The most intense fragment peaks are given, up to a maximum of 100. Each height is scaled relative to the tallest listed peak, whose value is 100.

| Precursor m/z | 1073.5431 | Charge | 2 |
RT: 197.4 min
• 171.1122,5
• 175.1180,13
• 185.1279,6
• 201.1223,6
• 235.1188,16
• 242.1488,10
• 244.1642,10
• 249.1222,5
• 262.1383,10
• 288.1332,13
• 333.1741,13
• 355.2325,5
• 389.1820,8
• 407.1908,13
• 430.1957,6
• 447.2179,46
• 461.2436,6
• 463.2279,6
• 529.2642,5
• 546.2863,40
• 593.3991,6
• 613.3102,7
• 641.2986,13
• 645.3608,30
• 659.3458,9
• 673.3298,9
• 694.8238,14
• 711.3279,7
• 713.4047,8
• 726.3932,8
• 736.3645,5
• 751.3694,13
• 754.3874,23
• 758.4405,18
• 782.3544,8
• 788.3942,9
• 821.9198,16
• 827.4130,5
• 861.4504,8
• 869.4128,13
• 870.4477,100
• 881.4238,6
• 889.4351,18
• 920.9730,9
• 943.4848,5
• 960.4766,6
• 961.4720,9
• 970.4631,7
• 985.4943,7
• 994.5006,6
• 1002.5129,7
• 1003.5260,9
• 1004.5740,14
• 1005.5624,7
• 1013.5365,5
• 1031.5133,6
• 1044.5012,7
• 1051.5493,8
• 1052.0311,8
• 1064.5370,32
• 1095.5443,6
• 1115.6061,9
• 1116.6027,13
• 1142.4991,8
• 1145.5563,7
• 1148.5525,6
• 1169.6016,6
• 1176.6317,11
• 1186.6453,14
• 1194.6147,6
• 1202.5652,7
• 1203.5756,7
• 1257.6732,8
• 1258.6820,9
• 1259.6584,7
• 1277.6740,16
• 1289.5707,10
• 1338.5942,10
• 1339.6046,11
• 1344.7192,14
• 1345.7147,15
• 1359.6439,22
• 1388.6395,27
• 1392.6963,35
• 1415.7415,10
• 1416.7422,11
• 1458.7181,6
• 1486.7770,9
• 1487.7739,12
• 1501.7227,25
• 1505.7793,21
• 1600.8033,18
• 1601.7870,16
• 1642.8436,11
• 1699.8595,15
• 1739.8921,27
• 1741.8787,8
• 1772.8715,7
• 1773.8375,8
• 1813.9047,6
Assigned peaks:
- PH internal, 235.12
- FT internal, 249.12
- y2, 262.14
- b3-H2O, 288.13
- y3, 333.17
- b4-H2O, 389.18
- b4, 407.19
- y4-NH3, 430.20
- y4, 447.22
- PHLD internal, 463.23
- y5-NH3, 529.26
- y5, 546.29
- a6, 613.31
- b6, 641.30
- y6, 645.36
- b13²⁺, 694.82
- a7, 726.39
- b7-H2O, 736.36
- b14²⁺, 751.37
- b7, 754.39
- y7, 758.44
- y15²⁺, 821.92
- y16-H2O²⁺, 861.45
- b8, 869.41
- y16²⁺, 870.45
- y17²⁺, 920.97
- b9, 970.46
- y18-H2O²⁺, 985.49
- y18²⁺, 994.50
- y9, 1004.57
- precursor-H2O²⁺, 1064.54
- b11, 1142.50
- y11, 1176.63
- y12-H2O, 1259.66
- y12, 1277.67
- b12, 1289.57
- b13, 1388.64
- y13, 1392.70
- y14-H2O, 1487.77
- b14, 1501.72
- y14, 1505.78
- b15, 1600.80
- y15, 1642.84
- b16, 1699.86
- y16, 1739.89
- b17, 1813.90
Peptide: ASFTPHLDTGDFVIVVNADK
Posterior probability: 99%
PTMs: none; Share of listed intensity explained: 62%; Bonds covered: 16 of 19; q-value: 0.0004

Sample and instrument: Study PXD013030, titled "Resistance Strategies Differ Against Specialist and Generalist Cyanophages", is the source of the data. Sample conditions: organism: Synechococcus; treatment: cyanophage infection. enzyme=trypsin. Tandem mass spectra were obtained on Q Exactive by means of HCD fragmentation.